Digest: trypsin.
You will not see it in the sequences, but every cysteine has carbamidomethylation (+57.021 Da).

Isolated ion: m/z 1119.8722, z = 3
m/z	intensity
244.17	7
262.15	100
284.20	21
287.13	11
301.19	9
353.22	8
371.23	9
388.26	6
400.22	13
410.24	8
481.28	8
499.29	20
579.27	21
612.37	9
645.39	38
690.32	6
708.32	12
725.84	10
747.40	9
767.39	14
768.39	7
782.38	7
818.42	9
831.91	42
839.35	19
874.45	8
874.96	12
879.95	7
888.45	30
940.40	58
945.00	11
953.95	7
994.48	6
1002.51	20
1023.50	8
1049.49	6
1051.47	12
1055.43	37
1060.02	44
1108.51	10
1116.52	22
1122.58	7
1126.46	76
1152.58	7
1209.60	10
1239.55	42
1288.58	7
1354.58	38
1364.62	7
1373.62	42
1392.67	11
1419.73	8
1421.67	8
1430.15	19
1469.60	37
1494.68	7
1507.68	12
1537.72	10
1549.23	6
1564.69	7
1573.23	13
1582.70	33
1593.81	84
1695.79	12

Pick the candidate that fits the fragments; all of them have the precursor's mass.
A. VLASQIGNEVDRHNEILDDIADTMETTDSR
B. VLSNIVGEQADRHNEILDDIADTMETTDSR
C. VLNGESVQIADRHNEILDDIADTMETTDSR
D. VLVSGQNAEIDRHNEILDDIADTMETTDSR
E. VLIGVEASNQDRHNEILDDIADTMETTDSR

Choose A, VLASQIGNEVDRHNEILDDIADTMETTDSR. b and y ions matched in the spectrum: 29 for A, 22 for B, 22 for C, 22 for D and 22 for E.

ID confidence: confident, 99%
Marked peaks: 262.15 = y2, 284.20 = b3, 287.13 = internal-ASQ, 353.22 = b4-H2O, 371.23 = b4, 400.22 = internal-LASQ, 481.28 = b5-H2O, 499.29 = b5, 579.27 = y5, 612.37 = b6, 708.32 = y6, 767.39 = b14^2, 831.91 = b15^2, 839.35 = y7, 879.95 = b16-NH3^2, 888.45 = b16^2, 940.40 = y8, 945.00 = b17^2, 1002.51 = b18^2, 1055.43 = y9, 1060.02 = b19^2, 1116.52 = y19^2, 1126.46 = y10, 1209.60 = b22^2, 1239.55 = y11, 1354.58 = y12, 1364.62 = y24-H2O^2, 1373.62 = y24^2, 1419.73 = b13, 1430.15 = y25^2, 1469.60 = y13, 1537.72 = y27^2, 1564.69 = y14-H2O, 1573.23 = y28^2, 1582.70 = y14, 1695.79 = y15